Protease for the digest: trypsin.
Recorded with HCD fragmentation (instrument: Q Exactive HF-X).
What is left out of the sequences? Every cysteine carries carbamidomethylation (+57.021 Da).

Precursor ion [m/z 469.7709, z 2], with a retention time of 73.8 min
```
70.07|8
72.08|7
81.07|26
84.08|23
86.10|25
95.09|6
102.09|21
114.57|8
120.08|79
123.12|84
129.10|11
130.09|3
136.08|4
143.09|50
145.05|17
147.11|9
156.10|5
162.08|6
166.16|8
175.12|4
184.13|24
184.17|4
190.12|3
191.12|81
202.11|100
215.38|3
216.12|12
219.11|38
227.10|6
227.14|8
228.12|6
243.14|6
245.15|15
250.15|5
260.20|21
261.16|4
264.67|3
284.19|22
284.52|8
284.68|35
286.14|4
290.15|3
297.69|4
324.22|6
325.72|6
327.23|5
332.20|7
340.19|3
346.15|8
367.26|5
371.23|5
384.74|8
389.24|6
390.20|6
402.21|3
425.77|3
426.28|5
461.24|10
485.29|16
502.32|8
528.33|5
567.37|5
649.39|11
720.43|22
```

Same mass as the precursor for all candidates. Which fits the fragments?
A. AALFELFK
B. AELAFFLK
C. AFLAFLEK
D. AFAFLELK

Best fit: D
Match counts for b and y ions: 1 for A, 2 for B, 5 for C and 8 for D.

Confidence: 0.99
Annotated peaks: 84.08 = immonium K-NH3, 86.10 = immonium L/I, 120.08 = immonium F, 129.10 = y1-H2O, 130.09 = y1-NH3, 147.11 = y1, 191.12 = a2, 219.11 = b2, 260.20 = y2, 290.15 = b3, 332.20 = int. AFL, 371.23 = y3-H2O, 389.24 = y3, 390.20 = int. FLE, 461.24 = int. AFLE, 502.32 = y4, 649.39 = y5, 720.43 = y6